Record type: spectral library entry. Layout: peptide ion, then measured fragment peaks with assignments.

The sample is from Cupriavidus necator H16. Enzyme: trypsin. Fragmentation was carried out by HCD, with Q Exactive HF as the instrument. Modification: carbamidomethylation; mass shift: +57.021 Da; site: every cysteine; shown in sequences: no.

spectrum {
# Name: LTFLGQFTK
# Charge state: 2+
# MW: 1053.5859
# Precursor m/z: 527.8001
| Mass | height [%] | label |
| --- | --- | --- |
| 74.061 | 7 | Imm-T |
| 84.045 | 5 | Imm-Q-NH3 |
| 84.081 | 2 | Imm-K-NH3 |
| 86.097 | 100 | Imm-L/I |
| 101.071 | 4 | Imm-Q |
| 102.055 | 2 |  |
| 110.072 | 7 |  |
| 120.081 | 41 | Imm-F |
| 125.107 | 3 |  |
| 129.102 | 4 | y1-H2O |
| 136.076 | 28 |  |
| 142.123 | 8 |  |
| 147.113 | 4 | y1 |
| 152.107 | 5 |  |
| 157.134 | 22 |  |
| 169.134 | 4 |  |
| 173.092 | 4 |  |
| 175.119 | 6 |  |
| 185.129 | 15 |  |
| 187.144 | 22 | a2 |
| 197.129 | 6 | b2-H2O |
| 215.139 | 14 | b2 |
| 217.082 | 5 |  |
| 219.113 | 2 |  |
| 221.129 | 6 | internal TF-CO |
| 233.165 | 8 | internal FL-CO |
| 235.108 | 2 |  |
| 237.123 | 45 |  |
| 247.108 | 3 |  |
| 248.160 | 4 | y2 |
| 249.123 | 4 | internal TF |
| 261.160 | 3 | internal FL |
| 263.103 | 5 |  |
| 265.118 | 12 |  |
| 268.165 | 2 |  |
| 283.144 | 10 |  |
| 286.176 | 3 |  |
| 299.172 | 3 | internal LGQ |
| 303.178 | 3 |  |
| 311.139 | 3 |  |
| 318.144 | 3 |  |
| 344.197 | 8 | b3-H2O |
| 349.172 | 2 |  |
| 362.207 | 2 | b3 |
| 364.150 | 3 |  |
| 374.214 | 5 |  |
| 384.691 | 2 |  |
| 395.229 | 6 | y3 |
| 426.166 | 3 |  |
| 435.215 | 7 |  |
| 492.728 | 6 |  |
| 511.274 | 12 |  |
| 547.285 | 2 |  |
| 557.258 | 2 |  |
| 566.263 | 11 |  |
| 580.309 | 23 | y5 |
| 626.300 | 6 |  |
| 693.393 | 14 | y6 |
| 697.337 | 9 |  |
| 768.375 | 7 |  |
| 840.461 | 16 | y7 |
| 869.423 | 5 |  |
| 941.508 | 5 | y8 |
| 984.449 | 4 |  |
}
Reliability: 0.99

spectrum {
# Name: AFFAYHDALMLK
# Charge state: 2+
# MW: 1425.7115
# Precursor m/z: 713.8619
| Mass | height [%] | label |
| --- | --- | --- |
| 101.071 | 9 |  |
| 102.055 | 10 |  |
| 104.053 | 13 | Imm-M |
| 110.072 | 48 | Imm-H |
| 115.087 | 11 |  |
| 120.081 | 100 | Imm-F |
| 129.102 | 36 | y1-H2O |
| 130.086 | 24 | y1-NH3 |
| 136.076 | 31 | Imm-Y |
| 141.102 | 11 |  |
| 143.118 | 8 |  |
| 147.113 | 47 | y1 |
| 159.092 | 9 |  |
| 169.097 | 15 |  |
| 171.149 | 17 |  |
| 175.119 | 30 |  |
| 191.118 | 60 | a2 |
| 197.128 | 9 |  |
| 201.123 | 10 |  |
| 209.577 | 10 |  |
| 212.103 | 18 |  |
| 213.087 | 12 |  |
| 219.113 | 60 | b2 |
| 221.103 | 10 |  |
| 226.119 | 11 |  |
| 249.099 | 22 |  |
| 260.197 | 24 | y2 |
| 294.181 | 18 |  |
| 321.159 | 8 |  |
| 336.131 | 9 |  |
| 338.183 | 14 | a3 |
| 355.161 | 11 |  |
| 366.181 | 39 | b3 |
| 391.237 | 11 | y3 |
| 393.152 | 24 |  |
| 422.156 | 13 |  |
| 437.218 | 17 | b4 |
| 453.744 | 12 |  |
| 478.241 | 15 |  |
| 495.758 | 8 | y8++ |
| 506.235 | 13 |  |
| 517.273 | 9 |  |
| 531.278 | 12 | y9++ |
| 575.257 | 12 |  |
| 575.359 | 13 | y5 |
| 604.810 | 29 | y10++ |
| 679.362 | 14 |  |
| 689.366 | 10 |  |
| 690.387 | 14 | y6 |
| 721.366 | 17 |  |
| 734.367 | 10 |  |
| 735.378 | 30 |  |
| 805.419 | 12 |  |
| 827.444 | 33 | y7 |
| 834.446 | 11 |  |
| 921.482 | 29 |  |
| 923.397 | 11 | b8 |
| 990.509 | 32 | y8 |
| 991.498 | 11 |  |
| 1036.488 | 25 | b9 |
| 1061.548 | 23 | y9 |
| 1167.526 | 13 | b10 |
| 1178.615 | 10 |  |
| 1208.617 | 16 | y10 |
}
Reliability: 0.99

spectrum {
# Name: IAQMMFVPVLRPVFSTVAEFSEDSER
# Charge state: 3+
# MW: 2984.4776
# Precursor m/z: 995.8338
| Mass | height [%] | label |
| --- | --- | --- |
| 232.111 | 2 | internal QM-CO |
| 260.106 | 4 | internal QM |
| 263.088 | 3 | internal MM |
| 279.115 | 2 | internal MF |
| 313.186 | 28 | b3 |
| 331.143 | 6 | internal AQM |
| 351.202 | 3 |  |
| 368.229 | 2 |  |
| 374.119 | 3 |  |
| 376.171 | 2 |  |
| 378.184 | 1 | internal MFV |
| 391.148 | 3 | internal QMM |
| 391.193 | 11 | y3 |
| 410.156 | 4 | internal MMF |
| 416.232 | 2 | a4 |
| 444.227 | 7 | b4 |
| 462.182 | 3 | internal AQMM |
| 466.313 | 2 | internal PVLR |
| 482.241 | 2 |  |
| 499.269 | 4 |  |
| 506.217 | 3 | y4 |
| 509.225 | 2 | internal MMFV |
| 521.188 | 4 |  |
| 538.215 | 2 | internal QMMF |
| 547.273 | 1 | a5 |
| 575.267 | 5 | b5 |
| 591.296 | 1 |  |
| 609.249 | 3 |  |
| 620.256 | 2 |  |
| 635.261 | 2 | y5 |
| 690.364 | 2 |  |
| 705.311 | 1 | b6-NH3 |
| 708.320 | 3 |  |
| 722.289 | 3 | y6 |
| 722.339 | 3 | b6 |
| 821.403 | 3 | b7 |
| 869.362 | 8 | y7 |
| 928.450 | 8 | y16++ |
| 984.984 | 2 | y17++ |
| 985.486 | 3 | y17++ isotope |
| 998.404 | 5 | y8 |
| 1034.522 | 2 | y18++ |
| 1069.442 | 13 | y9 |
| 1074.042 | 2 | y19-H2O++ |
| 1074.540 | 5 | y19-NH3++ |
| 1083.047 | 100 | y19++ |
| 1096.654 | 2 |  |
| 1132.581 | 32 |  |
| 1167.690 | 2 |  |
| 1168.511 | 3 | y10 |
| 1197.115 | 1 | y21-H2O++ |
| 1206.115 | 52 | y21++ |
| 1269.557 | 1 | y11 |
| 1271.636 | 38 | y22++ |
| 1296.728 | 3 |  |
| 1328.651 | 1 | y23-NH3++ |
| 1337.156 | 29 | y23++ |
| 1356.587 | 2 | y12 |
| 1392.671 | 2 | y24-NH3++ |
| 1401.186 | 3 | y24++ |
| 1436.702 | 3 | y25++ |
| 1503.655 | 2 | y13 |
| 1699.778 | 5 | y15 |
| 1774.901 | 2 |  |
}
Reliability: 0.99